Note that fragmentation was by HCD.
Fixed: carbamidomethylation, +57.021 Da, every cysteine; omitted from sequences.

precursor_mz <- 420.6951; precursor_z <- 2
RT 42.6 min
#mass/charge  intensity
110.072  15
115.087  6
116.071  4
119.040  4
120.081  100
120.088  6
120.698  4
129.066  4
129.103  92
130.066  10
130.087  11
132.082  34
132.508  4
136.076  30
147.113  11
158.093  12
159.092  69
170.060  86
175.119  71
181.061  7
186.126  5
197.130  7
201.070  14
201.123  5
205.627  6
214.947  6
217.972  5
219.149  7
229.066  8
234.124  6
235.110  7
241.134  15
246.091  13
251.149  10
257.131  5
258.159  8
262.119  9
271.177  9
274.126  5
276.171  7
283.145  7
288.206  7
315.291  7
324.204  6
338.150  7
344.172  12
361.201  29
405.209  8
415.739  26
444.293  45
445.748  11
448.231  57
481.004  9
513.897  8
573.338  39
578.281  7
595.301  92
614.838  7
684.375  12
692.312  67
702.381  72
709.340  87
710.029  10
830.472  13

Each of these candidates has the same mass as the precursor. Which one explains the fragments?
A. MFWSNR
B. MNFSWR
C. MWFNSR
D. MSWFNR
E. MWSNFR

B, sequence MNFSWR.

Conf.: 0.99
Fragment assignments: 120.08 = Imm-F; 158.09 = y1-NH3; 159.09 = Imm-W; 175.12 = y1; 229.07 = b2-NH3; 234.12 = internal NF-CO; 235.11 = internal FS; 246.09 = b2; 262.12 = internal NF; 344.17 = y2-NH3; 361.20 = y2; 448.23 = y3; 595.30 = y4; 692.31 = y5-NH3; 709.34 = y5